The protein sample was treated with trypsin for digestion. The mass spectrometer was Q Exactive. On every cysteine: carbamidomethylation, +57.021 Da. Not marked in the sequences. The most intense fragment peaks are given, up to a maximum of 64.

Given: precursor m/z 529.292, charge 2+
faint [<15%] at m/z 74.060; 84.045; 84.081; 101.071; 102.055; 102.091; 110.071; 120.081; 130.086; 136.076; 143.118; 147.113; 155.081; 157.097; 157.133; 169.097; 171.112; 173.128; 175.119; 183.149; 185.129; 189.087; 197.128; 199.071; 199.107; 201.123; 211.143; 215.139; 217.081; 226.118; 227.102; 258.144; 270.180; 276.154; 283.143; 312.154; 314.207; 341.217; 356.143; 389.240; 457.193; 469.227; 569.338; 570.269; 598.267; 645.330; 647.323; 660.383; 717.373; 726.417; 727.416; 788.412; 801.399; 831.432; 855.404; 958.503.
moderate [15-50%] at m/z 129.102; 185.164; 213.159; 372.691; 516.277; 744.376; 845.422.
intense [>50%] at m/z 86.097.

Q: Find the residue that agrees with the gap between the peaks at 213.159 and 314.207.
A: The distance between the peaks is 101.048, which fits the residue mass of threonine (T), 101.048.

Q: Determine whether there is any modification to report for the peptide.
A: No.

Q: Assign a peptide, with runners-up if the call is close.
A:
1. VLTPEELEK | 99%

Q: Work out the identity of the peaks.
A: 147.113 y1, 276.154 y2, 389.240 y3, 647.323 y5, 744.376 y6, 372.691 y6^2, 845.422 y7, 958.503 y8, 213.159 b2, 314.207 b3, 129.102 y1-H2O, 130.086 y1-NH3, 258.144 y2-H2O, 185.164 a2, 171.112 internal TP-CO, 197.128 internal LT-H2O, 199.107 internal TP, 215.139 internal LT, 227.102 internal PE, 356.143 internal PEE, 457.193 internal TPEE, 469.227 internal PEEL, 598.267 internal PEELE, 74.060 immonium T, 84.045 immonium E-H2O, 84.081 immonium K-NH3, 86.097 immonium L/I, 102.055 immonium E

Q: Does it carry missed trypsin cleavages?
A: It has none.

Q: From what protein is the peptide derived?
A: Arginine--tRNA ligase, cytoplasmic (rars1, Q7ZVF4), residues 486 to 494.

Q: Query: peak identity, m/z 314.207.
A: The signal at m/z 314.207 corresponds to b3, namely the first 3 residues (VLT), charge 1+.